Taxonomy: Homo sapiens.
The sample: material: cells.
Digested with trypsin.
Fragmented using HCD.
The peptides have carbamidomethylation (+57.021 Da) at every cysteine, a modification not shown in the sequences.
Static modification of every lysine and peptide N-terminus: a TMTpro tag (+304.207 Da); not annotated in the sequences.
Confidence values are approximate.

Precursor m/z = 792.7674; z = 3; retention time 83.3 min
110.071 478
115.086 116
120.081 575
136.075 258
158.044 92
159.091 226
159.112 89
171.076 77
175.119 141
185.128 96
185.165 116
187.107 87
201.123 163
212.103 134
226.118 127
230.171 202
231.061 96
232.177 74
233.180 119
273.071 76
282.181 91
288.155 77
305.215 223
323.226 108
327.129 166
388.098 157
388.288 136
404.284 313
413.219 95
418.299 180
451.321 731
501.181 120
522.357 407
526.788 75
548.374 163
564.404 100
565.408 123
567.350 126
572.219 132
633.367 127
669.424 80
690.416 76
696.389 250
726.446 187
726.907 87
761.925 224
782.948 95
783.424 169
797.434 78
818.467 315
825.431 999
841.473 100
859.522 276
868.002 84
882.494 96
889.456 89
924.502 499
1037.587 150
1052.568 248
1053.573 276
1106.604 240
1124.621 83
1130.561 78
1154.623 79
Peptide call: VYEEVLSVTPNDGFAK
Conf.: 0.99
Share of listed intensity explained: 57%
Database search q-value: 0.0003
Protein: Aspartyl/asparaginyl beta-hydroxylase (ASPH, Q12797)
Residues: 476-491
Observed mass: 2375.280 Da
Order not fixed by the main ion series: V8-T9, P10-N11
Ions assigned: imm(F) = 120.081 | imm(Y) = 136.075 | int(SV-CO) = 159.112 | int(SV) = 187.107 | int(LS) = 201.123 | int(PN) = 212.103 | int(SVT) = 288.155 | cleaved tag = 305.215 | int(PND) = 327.129 | b1 = 404.284 | y1 = 451.321 | y2 = 522.357 | y7^2 = 526.788 | b2 = 567.350 | y3 = 669.424 | b3 = 696.389 | y4 = 726.446 | y11^2 = 726.907 | a4 = 797.434 | b4 = 825.431 | y5 = 841.473 | b5 = 924.502 | b6 = 1037.587 | y7 = 1052.568 | y7+i = 1053.573 | b7-H2O = 1106.604 | b7 = 1124.621